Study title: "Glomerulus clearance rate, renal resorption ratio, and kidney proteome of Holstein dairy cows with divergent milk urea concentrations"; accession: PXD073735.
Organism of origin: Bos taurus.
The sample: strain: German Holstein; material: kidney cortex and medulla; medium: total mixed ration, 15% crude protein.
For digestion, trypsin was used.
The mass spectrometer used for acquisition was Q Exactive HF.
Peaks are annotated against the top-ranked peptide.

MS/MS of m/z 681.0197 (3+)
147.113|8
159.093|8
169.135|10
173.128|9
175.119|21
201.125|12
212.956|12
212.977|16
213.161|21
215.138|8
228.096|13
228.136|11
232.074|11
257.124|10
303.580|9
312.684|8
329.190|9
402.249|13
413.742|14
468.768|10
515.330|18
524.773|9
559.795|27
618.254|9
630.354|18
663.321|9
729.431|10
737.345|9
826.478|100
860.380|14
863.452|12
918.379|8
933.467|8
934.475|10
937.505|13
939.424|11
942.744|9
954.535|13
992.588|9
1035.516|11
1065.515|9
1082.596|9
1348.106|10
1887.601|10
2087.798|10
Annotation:
y1 175.12
y4 402.25
y5 515.33
y6 630.35
y7 729.43
y8 826.48
y8^2+ 413.74
y9 954.54
y10 1082.60
b2 232.07
b6 618.25
b8 860.38
y9-17 937.51
y9-18^2+ 468.77
internal-VQ 228.14
internal-QQ 257.12
Putative peptide: GC[Propionamide]TGDLLEVQQPVDLGGLR
Confidence: near certain
Lower-ranked matches: none in contention
Cleavages seen: 11 of 18 | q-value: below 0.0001 | Organism: Bos taurus | Order not fixed by the main ion series: G1-C2, T3-L6, L7-E8, G16-L18